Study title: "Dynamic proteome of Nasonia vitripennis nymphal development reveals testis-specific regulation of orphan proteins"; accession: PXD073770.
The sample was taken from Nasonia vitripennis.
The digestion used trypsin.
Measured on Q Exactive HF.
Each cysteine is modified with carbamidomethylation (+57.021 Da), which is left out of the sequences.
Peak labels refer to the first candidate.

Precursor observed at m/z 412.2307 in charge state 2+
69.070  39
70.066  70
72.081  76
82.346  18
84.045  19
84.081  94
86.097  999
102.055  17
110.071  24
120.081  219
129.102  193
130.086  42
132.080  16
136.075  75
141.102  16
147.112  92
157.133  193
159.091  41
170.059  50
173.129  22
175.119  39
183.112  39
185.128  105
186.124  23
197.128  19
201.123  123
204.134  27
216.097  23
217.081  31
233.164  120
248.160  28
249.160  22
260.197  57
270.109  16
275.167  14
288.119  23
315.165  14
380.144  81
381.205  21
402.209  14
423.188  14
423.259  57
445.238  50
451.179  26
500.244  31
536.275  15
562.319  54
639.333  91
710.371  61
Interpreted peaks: {"y1": 147.11, "y2": 260.20, "y3": 423.26, "y5": 639.33, "y6": 710.37, "b2": 185.13, "y1-H2O": 129.10, "y1-NH3": 130.09, "a2": 157.13, "internal-SE": 217.08, "internal-ASE-H2O": 270.11, "internal-ASE": 288.12, "internal-SEY": 380.14, "internal-ASEY": 451.18, "immonium E-H2O": 84.05, "immonium K-NH3": 84.08, "immonium L/I": 86.10, "immonium E": 102.06, "immonium Y": 136.08}
Suggested sequence: IASEYLK
Assignment confidence: fairly confident
Next best: nothing close
PTMs: none; Formula: C38H62N8O12; Theoretical neutral mass: 822.4487 Da; Precursor mass error: -2.3 ppm; Intensity explained: 64%; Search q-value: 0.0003; Protein match: Dihydropteridine reductase (100114241, A0A7M7G7Z3); Position in protein: 116-122; Protein's organism: Nasonia vitripennis; Precursor neutral mass: 822.447 Da; Residues the ladder does not order: S3-E4